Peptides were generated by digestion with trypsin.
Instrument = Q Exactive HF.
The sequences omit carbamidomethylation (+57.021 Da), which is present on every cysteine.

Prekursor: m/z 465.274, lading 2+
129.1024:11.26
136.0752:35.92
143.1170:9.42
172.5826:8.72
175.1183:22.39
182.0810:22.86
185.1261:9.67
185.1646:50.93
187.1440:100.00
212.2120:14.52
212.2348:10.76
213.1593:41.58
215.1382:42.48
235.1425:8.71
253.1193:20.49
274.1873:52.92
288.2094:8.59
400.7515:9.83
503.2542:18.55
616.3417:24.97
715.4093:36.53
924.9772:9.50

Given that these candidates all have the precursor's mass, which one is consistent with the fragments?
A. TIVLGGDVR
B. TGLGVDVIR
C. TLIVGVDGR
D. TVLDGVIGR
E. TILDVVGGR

Answer: A, TIVLGGDVR. Number of matched b and y ions: 6 for A, 1 for B, 4 for C, 2 for D and 3 for E.

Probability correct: 0.99
What each peak is: 175.1183 -> y1; 185.1646 -> IV-CO internal; 187.1440 -> a2; 213.1593 -> IV internal; 215.1382 -> b2; 274.1873 -> y2; 503.2542 -> y5; 616.3417 -> y6; 715.4093 -> y7